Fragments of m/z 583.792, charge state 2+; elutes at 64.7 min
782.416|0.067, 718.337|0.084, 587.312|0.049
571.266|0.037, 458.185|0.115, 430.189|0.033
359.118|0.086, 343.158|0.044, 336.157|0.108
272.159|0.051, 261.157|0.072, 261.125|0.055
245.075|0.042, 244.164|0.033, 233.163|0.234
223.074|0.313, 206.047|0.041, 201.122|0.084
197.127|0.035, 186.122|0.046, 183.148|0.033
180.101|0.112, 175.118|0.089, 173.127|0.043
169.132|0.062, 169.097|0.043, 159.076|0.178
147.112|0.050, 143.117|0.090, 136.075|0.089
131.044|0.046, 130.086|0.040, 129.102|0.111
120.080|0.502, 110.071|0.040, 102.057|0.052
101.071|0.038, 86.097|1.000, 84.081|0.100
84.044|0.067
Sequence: FIDENVILM(ox)G
Estimated probability: 0.90
Other contenders: none found
Mods: oxidation on M9
Formula: C52H83N11O17S
Explained intensity: 68%
Cleavages seen: 4 of 9
From protein: Cytochrome b-c1 complex subunit Rieske, mitochondrial (PTTT1_LOCUS38781, A0A8J9TBG7)
Position in protein: 170-179
Neutral mass: 1165.569 Da
Residues the ladder does not order: F1-I2, D3-V6, M9-G10
Fragment assignments:
m/z 86.097: imm L/I
m/z 120.080: imm F
m/z 223.074: y2
m/z 233.163: a2
m/z 159.076: y2-CH4SO
m/z 458.185: internal DENV
m/z 336.157: y3
m/z 359.118: internal DEN
m/z 718.337: b6
m/z 261.157: b2
m/z 84.044: imm E-H2O
m/z 261.125: internal LM(ox)
m/z 102.057: imm E
m/z 272.159: y3-CH4SO
m/z 343.158: internal ENV
m/z 245.075: internal DE

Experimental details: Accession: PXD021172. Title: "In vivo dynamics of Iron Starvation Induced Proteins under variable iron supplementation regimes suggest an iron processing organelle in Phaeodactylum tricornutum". organism=Phaeodactylum tricornutum. Recorded for this sample: material: cells. Digestion of the proteins employed trypsin. Mass spectrometer: Q Exactive Plus.